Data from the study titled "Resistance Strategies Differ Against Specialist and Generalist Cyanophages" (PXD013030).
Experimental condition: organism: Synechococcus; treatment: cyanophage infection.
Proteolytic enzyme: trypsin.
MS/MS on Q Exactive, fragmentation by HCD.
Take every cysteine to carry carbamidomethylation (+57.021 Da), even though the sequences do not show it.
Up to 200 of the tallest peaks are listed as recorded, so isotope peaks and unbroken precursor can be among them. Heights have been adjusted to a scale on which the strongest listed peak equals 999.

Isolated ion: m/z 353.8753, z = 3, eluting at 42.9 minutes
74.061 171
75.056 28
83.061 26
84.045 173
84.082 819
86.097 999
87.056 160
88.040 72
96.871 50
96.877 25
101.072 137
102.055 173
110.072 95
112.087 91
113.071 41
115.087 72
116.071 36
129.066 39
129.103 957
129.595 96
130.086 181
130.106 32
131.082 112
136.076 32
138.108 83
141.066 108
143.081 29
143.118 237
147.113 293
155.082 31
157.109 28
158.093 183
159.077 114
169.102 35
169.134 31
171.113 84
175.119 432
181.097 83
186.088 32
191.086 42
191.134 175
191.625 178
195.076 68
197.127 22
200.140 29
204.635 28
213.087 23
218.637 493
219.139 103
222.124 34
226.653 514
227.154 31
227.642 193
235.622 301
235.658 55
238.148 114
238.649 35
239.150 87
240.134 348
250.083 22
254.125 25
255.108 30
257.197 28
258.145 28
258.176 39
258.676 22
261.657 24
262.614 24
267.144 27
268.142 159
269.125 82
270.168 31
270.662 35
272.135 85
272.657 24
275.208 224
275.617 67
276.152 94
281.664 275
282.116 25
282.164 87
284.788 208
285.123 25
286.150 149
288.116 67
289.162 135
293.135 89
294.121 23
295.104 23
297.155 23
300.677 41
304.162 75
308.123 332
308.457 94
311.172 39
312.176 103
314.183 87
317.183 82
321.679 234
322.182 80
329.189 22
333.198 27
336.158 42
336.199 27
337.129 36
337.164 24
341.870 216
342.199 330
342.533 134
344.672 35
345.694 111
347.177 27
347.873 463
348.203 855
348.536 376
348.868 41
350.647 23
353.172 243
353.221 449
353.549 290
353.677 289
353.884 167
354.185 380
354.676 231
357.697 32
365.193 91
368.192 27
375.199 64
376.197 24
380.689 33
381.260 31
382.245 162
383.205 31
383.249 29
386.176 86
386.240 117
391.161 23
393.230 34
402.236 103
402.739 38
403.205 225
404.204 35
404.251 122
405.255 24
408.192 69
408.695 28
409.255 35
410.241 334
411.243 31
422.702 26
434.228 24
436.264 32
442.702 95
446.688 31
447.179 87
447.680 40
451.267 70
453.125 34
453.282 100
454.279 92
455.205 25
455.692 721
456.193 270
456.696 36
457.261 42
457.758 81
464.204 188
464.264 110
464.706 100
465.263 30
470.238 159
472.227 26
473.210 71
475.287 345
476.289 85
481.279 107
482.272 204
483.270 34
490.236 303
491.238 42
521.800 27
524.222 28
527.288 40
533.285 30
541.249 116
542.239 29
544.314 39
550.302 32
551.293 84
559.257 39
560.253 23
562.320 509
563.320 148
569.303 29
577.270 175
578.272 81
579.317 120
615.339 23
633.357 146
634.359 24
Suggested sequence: QKGIASAEKK
Reliability: highly likely
Mass error: -4.1 ppm
Intensity explained: 38%
Bonds covered: 8 of 9
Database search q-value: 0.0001
Labelled peaks:
ion	m/z
y1	147.11
y1++	74.06
y2	275.21
y2++	138.11
y3	404.25
y4	475.29
y4++	238.15
y5	562.32
y5++	281.66
y6	633.36
y6++	317.18
y8++	402.24
b3	314.18
b9++	457.26
y1-H2O	129.10
y1-NH3	130.09
y2-H2O	257.20
y2-NH3++	129.60
y3-H2O	386.24
y5-H2O	544.31
y5-H2O++	272.66
y8-H2O++	393.23
b2-NH3	240.13
b3-NH3	297.16
b4-H2O	409.26
b4-NH3	410.24
b5-NH3	481.28
a1	101.07
parent-H2O+++	347.87
parent-NH3+++	348.20
imm E-H2O	84.05
imm K-NH3	84.08
imm L/I	86.10
imm E	102.06
y1-H2O iso1	130.11
y4++ iso1	238.65
y5++ iso1	282.16
parent-NH3+++ iso1	348.54
parent-NH3+++ iso2	348.87
y8++ iso1	402.74
y3 iso1	405.26
b4-NH3 iso1	411.24
y4 iso1	476.29
y5 iso1	563.32
y6 iso1	634.36